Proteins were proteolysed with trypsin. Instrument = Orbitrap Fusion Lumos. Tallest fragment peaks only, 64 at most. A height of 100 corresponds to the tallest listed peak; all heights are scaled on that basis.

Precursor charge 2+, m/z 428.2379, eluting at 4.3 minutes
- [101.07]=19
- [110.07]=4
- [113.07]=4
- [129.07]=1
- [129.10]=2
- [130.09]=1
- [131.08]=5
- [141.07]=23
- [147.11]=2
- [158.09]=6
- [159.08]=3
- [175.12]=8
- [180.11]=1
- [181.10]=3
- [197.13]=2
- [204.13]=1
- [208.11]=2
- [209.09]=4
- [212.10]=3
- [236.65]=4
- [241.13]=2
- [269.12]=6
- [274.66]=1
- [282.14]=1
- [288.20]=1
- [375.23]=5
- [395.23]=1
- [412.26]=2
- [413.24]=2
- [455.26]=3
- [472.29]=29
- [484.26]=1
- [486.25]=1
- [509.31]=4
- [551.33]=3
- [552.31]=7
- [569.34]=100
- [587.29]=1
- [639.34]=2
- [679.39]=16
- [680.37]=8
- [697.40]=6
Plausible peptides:
  GTQPPSIR (99%)
Elemental formula: C36H62N12O12; Theoretical neutral mass: 854.4610 Da; Mass error: +0.3 ppm; Share of listed intensity explained: 85%; Backbone bonds with an ion: 6 of 7; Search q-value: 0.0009
Interpreted peaks: 101.07 [immonium Q]; 131.08 [a2]; 141.07 [b2-H2O]; 158.09 [y1-NH3]; 159.08 [b2]; 175.12 [y1]; 236.65 [y4²⁺]; 269.12 [b3-H2O]; 282.14 [internal-PPS]; 288.20 [y2]; 375.23 [y3]; 395.23 [internal-PPSI]; 455.26 [y4-NH3]; 472.29 [y4]; 551.33 [y5-H2O]; 552.31 [y5-NH3]; 569.34 [y5]; 679.39 [y6-H2O]; 680.37 [y6-NH3]; 697.40 [y6]